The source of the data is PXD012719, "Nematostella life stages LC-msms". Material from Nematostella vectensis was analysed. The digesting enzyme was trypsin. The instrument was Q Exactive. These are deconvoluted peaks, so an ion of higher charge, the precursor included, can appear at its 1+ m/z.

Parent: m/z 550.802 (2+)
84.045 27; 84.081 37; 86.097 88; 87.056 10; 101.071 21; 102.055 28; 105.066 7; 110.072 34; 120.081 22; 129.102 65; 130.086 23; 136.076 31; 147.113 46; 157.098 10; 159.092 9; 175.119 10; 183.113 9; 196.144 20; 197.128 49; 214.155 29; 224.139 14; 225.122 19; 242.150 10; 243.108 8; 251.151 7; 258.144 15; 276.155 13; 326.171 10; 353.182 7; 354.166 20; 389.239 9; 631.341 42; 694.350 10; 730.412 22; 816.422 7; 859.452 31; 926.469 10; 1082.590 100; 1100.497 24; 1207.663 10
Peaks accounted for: 147.113 y1, 276.155 y2, 389.239 y3, 631.341 y5, 730.412 y6, 859.452 y7, 242.150 b2, 129.102 y1-H2O, 130.086 y1-NH3, 258.144 y2-H2O, 224.139 b2-H2O, 225.122 b2-NH3, 353.182 b3-H2O, 354.166 b3-NH3, 694.350 b6-H2O, 101.071 a1, 214.155 a2, 243.108 int. NQ, 84.045 E-H2O immonium, 84.081 K-NH3 immonium, 86.097 L/I immonium, 87.056 N immonium, 102.055 E immonium
Top candidate: QLEVNQLEK - 99%
PTMs: none | Intensity explained: 62% | Cleavages seen: 6 of 8 | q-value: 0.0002 | Source protein: Eukaryotic translation initiation factor 2A (NEMVEDRAFT_v1g243561, A7S8G4) | Residues: 546-554 | Order not fixed by the main ion series: Q1-L2, N5-Q6